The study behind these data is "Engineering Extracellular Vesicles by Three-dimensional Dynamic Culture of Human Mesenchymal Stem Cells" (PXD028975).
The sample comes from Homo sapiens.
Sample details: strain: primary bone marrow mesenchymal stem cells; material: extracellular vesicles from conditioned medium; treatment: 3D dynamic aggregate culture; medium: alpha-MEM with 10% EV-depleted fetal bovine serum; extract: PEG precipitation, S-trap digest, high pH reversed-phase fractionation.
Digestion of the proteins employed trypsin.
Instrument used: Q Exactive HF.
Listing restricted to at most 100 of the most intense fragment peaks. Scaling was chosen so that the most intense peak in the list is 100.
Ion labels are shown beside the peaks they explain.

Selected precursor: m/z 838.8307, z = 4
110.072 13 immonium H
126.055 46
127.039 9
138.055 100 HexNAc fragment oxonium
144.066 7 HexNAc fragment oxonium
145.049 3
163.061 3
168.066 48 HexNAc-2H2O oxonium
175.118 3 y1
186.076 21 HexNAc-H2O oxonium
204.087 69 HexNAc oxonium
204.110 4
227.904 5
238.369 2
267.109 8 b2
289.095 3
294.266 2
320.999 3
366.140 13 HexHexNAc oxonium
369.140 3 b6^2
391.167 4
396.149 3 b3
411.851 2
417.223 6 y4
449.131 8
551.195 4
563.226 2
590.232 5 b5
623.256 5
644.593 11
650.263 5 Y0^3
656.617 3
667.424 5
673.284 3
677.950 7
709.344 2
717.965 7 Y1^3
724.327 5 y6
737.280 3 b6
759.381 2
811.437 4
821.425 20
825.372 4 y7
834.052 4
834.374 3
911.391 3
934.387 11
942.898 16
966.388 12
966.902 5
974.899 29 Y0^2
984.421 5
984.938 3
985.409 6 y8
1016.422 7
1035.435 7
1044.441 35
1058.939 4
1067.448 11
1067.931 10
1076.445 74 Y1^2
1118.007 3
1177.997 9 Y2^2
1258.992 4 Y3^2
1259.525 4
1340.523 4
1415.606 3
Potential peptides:
1. HEEGHM(ox)LNC(cam)TC(cam)FGQGR, glycosylated (about 1404 Da of glycan, composition uncertain) (confidence 90%)
Observed mass: 3351.294 Da